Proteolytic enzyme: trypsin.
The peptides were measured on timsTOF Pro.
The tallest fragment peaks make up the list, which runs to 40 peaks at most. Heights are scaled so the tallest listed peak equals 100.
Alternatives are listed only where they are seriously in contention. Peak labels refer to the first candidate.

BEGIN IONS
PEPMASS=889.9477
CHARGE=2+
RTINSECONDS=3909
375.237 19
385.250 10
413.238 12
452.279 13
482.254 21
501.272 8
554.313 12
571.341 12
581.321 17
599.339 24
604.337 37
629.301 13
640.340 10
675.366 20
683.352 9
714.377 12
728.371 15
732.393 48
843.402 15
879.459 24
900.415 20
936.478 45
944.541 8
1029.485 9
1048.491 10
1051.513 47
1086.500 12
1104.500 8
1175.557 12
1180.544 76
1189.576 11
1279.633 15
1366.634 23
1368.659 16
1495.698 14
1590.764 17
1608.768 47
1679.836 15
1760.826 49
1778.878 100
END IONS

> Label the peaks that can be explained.
y(3) +LSR = 375.237 | y(5) +TQ = 604.337 | y(6) +A = 675.366 | y(7) +G = 732.393 | y(8) +F = 879.459 | y(9) +G = 936.478 | y(10) +D = 1051.513 | y(11) +E = 1180.544 | y(12) +V = 1279.633 | y(13) +S = 1366.634 | y(14) +E = 1495.698 | y(15) +L = 1608.768 | y(16) +A = 1679.836 | b(4) = 413.238 | b(6) +SV = 599.339 | b(7) +E = 728.371 | b(8) +D = 843.402 | b(9) +G = 900.415 | b(11) +FG = 1104.500 | b(12) +A = 1175.557 | y(7)-H2O = 714.377 | y(15)-H2O = 1590.764 | b(5)-H2O = 482.254 | b(6)-H2O = 581.321 | b(10)-H2O = 1029.485 | b(11)-H2O = 1086.500 | a(6) = 571.341 | prec = 1778.878

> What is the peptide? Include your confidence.
VALESVEDGFGATQLSR
How sure: 99%

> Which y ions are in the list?
y3, y5, y6, y7, y8, y9, y10, y11, y12, y13, y14, y15 and y16.